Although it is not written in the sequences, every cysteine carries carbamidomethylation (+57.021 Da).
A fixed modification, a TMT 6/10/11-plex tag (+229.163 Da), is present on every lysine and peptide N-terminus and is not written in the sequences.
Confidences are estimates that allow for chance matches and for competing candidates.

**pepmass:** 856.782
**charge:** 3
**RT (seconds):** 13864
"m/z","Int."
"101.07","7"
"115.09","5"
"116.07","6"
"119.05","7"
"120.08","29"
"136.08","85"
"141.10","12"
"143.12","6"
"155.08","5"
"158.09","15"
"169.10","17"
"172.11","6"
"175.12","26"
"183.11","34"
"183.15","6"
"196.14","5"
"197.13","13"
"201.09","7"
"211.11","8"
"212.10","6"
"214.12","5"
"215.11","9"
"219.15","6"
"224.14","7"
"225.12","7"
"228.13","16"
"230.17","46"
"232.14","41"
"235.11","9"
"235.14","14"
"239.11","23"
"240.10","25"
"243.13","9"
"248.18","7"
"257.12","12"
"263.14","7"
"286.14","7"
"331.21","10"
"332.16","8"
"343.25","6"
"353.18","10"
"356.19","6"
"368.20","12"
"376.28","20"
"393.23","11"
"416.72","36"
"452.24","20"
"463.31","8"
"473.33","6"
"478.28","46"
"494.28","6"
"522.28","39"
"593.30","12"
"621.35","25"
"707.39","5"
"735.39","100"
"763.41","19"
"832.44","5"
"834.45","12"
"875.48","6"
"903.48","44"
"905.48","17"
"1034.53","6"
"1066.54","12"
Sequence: YEVNPAYVQQLEAAGLDFVGR 99%
Mods: only the fixed ones
Elemental formula: C114[13C]4H179N28[15N]O35
Bonds covered: 16 of 20
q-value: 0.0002
From protein: CTP synthase (EHUX00137_LOCUS2596, A0A7S3RHY4)
Protein positions: 526-546
Peak identities: [(101.07, "imm(Q)"), (120.08, "imm(F)"), (136.08, "imm(Y)"), (141.10, "int PA-CO"), (158.09, "y1-NH3"), (169.10, "int PA"), (175.12, "y1"), (201.09, "int EA"), (212.10, "int NP"), (214.12, "int VN"), (215.11, "y2-NH3"), (225.12, "int LE-H2O"), (228.13, "int VQ"), (230.17, "tag ion"), (232.14, "y2"), (235.11, "int AY"), (235.14, "int YV-CO"), (243.13, "int LE"), (257.12, "int QQ"), (263.14, "int YV"), (286.14, "int GLD"), (331.21, "y3"), (332.16, "int PAY"), (356.19, "int VQQ"), (393.23, "b1"), (478.28, "y4"), (494.28, "a2"), (522.28, "b2"), (593.30, "y5"), (621.35, "b3"), (707.39, "a4"), (735.39, "b4"), (763.41, "y7"), (832.44, "b5"), (834.45, "y8"), (875.48, "a6"), (903.48, "b6"), (905.48, "y9"), (1034.53, "y10"), (1066.54, "b7")]

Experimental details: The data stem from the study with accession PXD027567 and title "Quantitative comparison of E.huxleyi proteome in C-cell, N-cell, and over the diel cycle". The sample was prepared from Emiliania huxleyi. Protein digestion was performed with trypsin. How were the spectra acquired? On Q Exactive HF, using HCD.